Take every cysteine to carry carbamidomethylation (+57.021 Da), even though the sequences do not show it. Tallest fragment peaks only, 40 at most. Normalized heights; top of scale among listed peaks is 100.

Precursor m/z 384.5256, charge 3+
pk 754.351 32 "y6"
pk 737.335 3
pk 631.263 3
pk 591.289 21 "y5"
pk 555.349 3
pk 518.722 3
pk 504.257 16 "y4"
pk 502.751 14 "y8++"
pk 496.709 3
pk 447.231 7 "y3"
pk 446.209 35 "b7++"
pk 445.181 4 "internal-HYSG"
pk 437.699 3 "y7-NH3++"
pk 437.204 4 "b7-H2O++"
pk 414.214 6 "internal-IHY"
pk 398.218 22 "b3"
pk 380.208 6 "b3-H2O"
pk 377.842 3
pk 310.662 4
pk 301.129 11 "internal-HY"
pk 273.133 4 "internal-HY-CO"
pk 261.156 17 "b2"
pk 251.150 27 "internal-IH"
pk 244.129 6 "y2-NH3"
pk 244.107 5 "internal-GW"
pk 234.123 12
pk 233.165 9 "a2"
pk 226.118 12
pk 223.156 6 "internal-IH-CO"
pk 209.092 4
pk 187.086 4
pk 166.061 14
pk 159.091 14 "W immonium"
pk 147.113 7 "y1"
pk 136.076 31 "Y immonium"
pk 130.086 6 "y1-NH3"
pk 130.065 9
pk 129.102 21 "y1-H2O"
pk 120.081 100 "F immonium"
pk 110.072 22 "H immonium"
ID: FIHYSGWNK (prob. 99%)
Elemental formula: C56H74N14O13; Monoisotopic mass: 1150.5560 Da; Precursor mass error: -0.9 ppm; Cleavages seen: 8 of 8; Source protein: Mortality factor 4-like protein 1 (MORF4L1, Q9UBU8); Residues: 43-51; Taxon: Homo sapiens; Measured neutral mass: 1150.555 Da; Residues the ladder does not order: none

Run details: organism=Homo sapiens. Method used for fragmentation: HCD.